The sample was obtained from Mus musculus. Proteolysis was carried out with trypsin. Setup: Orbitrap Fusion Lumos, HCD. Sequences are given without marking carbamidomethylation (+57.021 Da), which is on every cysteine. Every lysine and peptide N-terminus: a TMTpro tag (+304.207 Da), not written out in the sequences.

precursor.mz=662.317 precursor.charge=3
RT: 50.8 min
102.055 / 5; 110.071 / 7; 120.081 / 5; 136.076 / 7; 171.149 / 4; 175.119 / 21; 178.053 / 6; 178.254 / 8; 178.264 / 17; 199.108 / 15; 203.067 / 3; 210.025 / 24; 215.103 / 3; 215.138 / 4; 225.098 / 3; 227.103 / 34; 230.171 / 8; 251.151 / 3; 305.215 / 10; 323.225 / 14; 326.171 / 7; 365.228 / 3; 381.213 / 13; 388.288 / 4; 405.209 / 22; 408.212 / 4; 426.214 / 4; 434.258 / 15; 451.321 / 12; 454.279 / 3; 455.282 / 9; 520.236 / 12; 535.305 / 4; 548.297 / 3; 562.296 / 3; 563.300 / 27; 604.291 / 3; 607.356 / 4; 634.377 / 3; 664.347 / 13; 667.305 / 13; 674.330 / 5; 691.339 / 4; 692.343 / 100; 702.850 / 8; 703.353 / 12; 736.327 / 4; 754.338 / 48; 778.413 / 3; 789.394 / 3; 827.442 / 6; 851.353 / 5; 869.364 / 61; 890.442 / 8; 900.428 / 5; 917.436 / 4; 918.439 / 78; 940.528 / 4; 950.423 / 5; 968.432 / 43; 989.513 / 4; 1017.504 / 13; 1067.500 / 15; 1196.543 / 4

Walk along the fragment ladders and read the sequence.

The 3+ precursor ion, m/z 662.317, has neutral mass 1983.929 Da.

From a start of water plus a proton (19.018), the y ions read from the C-terminal end:
y1 175.119: +156.101 = R
y3 405.209: +230.090 = a gap (could be E + T, or M + V, in either order)
y4 520.236: +115.027 = D
y5 667.305: +147.069 = F
y6 754.338: +87.033 = S
y7 869.364: +115.026 = D
y8 968.432: +99.068 = V
y9 1067.500: +99.068 = V
y10 1196.543: +129.043 = E
End of the y ladder to MH+: 788.39 = an unread stretch

b ladder (N-terminus first), start = proton (1.007):
b1 434.258: +433.251 = E with the terminal +304.21
b2 563.300: +129.042 = E
b3 692.343: +129.043 = E
b4 789.394: +97.051 = P
b5 918.439: +129.045 = E
b6 1017.504: +99.065 = V

Partial sequence: EEEPEVVDSFD[230.090 Da]R.

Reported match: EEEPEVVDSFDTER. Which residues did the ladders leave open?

TE weighs 230.090, for the gap of 230.090.
Whole peptide: calculated 1983.923 Da, measured 1983.929.

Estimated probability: 0.99
Assignments: 102.055 (immonium E) | 120.081 (immonium F) | 175.119 (y1) | 199.108 (int EP-CO) | 203.067 (int DS) | 215.103 (int VD) | 227.103 (int EP) | 305.215 (intact tag) | 326.171 (int PEV) | 405.209 (y3) | 434.258 (b1) | 520.236 (y4) | 535.305 (a2) | 563.300 (b2) | 664.347 (a3) | 667.305 (y5) | 674.330 (b3-H2O) | 692.343 (b3) | 736.327 (y6-H2O) | 754.338 (y6) | 789.394 (b4) | 851.353 (y7-H2O) | 869.364 (y7) | 890.442 (a5) | 900.428 (b5-H2O) | 918.439 (b5) | 950.423 (y8-H2O) | 968.432 (y8) | 989.513 (a6) | 1017.504 (b6) | 1067.500 (y9) | 1196.543 (y10)